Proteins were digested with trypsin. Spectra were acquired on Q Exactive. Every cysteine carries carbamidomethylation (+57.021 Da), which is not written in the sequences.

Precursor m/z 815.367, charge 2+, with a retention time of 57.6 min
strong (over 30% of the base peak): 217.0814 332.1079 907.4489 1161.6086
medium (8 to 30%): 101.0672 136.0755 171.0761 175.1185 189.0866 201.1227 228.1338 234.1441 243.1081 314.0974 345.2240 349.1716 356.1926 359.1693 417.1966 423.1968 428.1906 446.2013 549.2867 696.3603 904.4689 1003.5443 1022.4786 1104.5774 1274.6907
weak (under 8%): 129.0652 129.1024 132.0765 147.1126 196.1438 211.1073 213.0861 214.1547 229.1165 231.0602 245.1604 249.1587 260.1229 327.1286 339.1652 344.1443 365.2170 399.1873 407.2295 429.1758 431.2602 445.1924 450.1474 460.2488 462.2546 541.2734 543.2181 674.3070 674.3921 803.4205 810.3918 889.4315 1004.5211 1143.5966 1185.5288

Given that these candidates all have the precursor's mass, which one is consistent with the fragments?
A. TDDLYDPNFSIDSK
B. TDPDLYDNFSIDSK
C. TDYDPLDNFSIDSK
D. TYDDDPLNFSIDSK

Select A (TDDLYDPNFSIDSK).

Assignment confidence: very high, 99%
Peak assignments:
b3: 332.1079
y8: 907.4489
b2: 217.0814
y2: 234.1441
internal SI: 201.1227
imm. Y: 136.0755
y5: 549.2867
y3: 349.1716
a2: 189.0866
y9: 1022.4786
internal PNFS: 446.2013
y6: 696.3603
internal PNF: 359.1693
a4: 417.1966
b3-18: 314.0974
y10: 1185.5288
y4: 462.2546
y1-18: 129.1024
internal DL: 229.1165
y1: 147.1126
b4: 445.1924
y8-18: 889.4315
y7: 810.3918
internal DDL: 344.1443
internal DD: 231.0602
internal DP: 213.0861
internal DPN: 327.1286
Probably mixed in: LNQIGTVTETIDAVR, 2+, precursor 815.44. Ions: y1 175.1185, b2 228.1338, y3 345.2240, b3 356.1926, y4 460.2488, y7 803.4205, y8 904.4689, y9 1003.5443, y11 1161.6086, y12 1274.6907